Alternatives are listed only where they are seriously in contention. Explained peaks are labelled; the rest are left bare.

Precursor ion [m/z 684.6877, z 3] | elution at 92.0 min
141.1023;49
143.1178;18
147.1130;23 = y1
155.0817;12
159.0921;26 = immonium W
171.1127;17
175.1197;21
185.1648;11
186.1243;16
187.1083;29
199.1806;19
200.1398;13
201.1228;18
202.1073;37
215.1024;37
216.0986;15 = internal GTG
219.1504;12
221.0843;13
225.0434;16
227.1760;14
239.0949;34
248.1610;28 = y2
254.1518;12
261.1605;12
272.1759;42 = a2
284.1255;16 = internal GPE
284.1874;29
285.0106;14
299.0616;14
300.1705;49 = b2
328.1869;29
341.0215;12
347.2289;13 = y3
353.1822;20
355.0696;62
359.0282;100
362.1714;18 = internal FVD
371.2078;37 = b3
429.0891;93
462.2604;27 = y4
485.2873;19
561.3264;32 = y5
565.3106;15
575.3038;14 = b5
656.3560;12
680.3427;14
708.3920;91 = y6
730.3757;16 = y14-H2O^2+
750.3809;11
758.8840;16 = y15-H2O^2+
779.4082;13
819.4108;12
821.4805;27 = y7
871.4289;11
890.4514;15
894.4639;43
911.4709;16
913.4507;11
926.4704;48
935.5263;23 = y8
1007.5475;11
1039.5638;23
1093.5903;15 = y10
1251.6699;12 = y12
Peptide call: IWAFGPEGTGTNIFVDVTK (confidence 0.99)
Modifications: none
Monoisotopic mass: 2051.0364 Da
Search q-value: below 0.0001
Order not fixed by the main ion series: I1-W2, F4-G5, P6-E7, G8-T9, G10-T11

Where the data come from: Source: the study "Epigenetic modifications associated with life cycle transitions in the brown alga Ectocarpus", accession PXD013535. This sample is of Ectocarpus siliculosus origin. Proteolysis was carried out with trypsin. Run on Q Exactive HF-X, fragmented with HCD.